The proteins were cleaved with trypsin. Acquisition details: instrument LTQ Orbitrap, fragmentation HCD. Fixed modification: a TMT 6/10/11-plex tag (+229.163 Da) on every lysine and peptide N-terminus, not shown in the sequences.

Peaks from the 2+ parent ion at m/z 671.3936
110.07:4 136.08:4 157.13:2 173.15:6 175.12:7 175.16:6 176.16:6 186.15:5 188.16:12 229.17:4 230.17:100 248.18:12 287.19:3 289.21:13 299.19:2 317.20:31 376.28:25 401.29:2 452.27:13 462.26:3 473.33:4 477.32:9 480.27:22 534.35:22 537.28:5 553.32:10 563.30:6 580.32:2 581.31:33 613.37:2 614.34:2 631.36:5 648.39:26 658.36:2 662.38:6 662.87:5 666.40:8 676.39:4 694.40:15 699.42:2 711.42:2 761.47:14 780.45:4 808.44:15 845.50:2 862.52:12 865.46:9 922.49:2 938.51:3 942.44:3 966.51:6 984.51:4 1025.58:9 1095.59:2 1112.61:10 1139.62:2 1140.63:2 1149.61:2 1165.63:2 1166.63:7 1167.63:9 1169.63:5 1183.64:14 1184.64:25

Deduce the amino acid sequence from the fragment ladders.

Precursor m/z 671.3936, charge 2+, neutral mass 1340.773 Da.

The y-ion series, read from the C-terminus, with a start of 19.018 (water plus a proton):
y1 376.28: +357.26 = K(+229.16)
y2 477.32: +101.04 = T
y3 534.35: +57.03 = G
y4 648.39: +114.04 = N
y5 761.47: +113.08 = L/I
y6 862.52: +101.05 = T
y7 1025.58: +163.06 = Y
Last y ion to MH+: 316.20 = S with the terminal +229.16

The b ions, taken from the N-terminus, build up from a proton (1.007):
b1 317.20: +316.19 = S with the terminal +229.16
b2 480.27: +163.07 = Y
b3 581.31: +101.04 = T
b4 694.40: +113.09 = L/I
b5 808.44: +114.04 = N
b6 865.46: +57.02 = G
b7 966.51: +101.05 = T
MH+ less water exceeds the last b ion by 357.26, corresponding to K(+229.16)

The matching sequence is SYTLNGTK, which has a calculated mass of 1340.771 Da. These steps cannot tell L from I.

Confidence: 99%
Peak identities: 230.17: whole tag | 581.31: b3 | 317.20: b1 | 648.39: y4 | 376.28: y1 | 480.27: b2 | 534.35: y3 | 694.40: b4 | 808.44: b5 | 761.47: y5 | 452.27: a2 | 289.21: a1 | 862.52: y6 | 553.32: a3 | 477.32: y2 | 865.46: b6 | 1025.58: y7 | 666.40: a4 | 563.30: b3-H2O | 662.38: parent-H2O²⁺ | 966.51: b7 | 631.36: y4-NH3 | 780.45: a5 | 136.08: immonium Y | 676.39: b4-H2O | 938.51: a7 | 462.26: b2-H2O | 845.50: y6-NH3